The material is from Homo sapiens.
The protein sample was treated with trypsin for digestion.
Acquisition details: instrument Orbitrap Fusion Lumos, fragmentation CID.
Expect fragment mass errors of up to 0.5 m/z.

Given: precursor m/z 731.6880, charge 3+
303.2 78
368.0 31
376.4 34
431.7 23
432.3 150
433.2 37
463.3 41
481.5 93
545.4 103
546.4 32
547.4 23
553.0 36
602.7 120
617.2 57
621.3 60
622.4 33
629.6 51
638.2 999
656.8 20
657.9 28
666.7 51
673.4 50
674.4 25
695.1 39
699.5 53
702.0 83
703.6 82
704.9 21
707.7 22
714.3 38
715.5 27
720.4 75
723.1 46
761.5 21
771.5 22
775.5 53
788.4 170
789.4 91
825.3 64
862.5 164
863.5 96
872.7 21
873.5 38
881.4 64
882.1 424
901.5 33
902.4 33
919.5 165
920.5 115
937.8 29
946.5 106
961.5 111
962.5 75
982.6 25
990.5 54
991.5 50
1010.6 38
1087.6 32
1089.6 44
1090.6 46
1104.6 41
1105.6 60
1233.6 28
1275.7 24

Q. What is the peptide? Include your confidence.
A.
* [+229.1629]-EM[+15.9949]DLQVQNAMDQLEQR (99%)

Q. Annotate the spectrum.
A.
y2 303.2
y3 432.3
y4 545.4
y5 673.4
y6 788.4
y7 919.5
y8 990.5
y9 1104.6
y9++ 553.0
b3 621.3
b5 862.5
b6 961.5
b6++ 481.5
b7 1089.6
b8++ 602.7
b9++ 638.2
b10++ 703.6
b13++ 881.4
y7-H2O 901.5
y7-NH3 902.4
y9-NH3 1087.6
y3 13C 433.2
y4 13C 546.4
y5 13C 674.4
y6 13C 789.4
b5 13C 863.5
y7 13C 920.5
b6 13C 962.5

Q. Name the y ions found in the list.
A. y2, y3, y4, y5, y6, y7, y8 and y9.

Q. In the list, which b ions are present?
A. b3, b5, b6, b7, b8, b9, b10 and b13.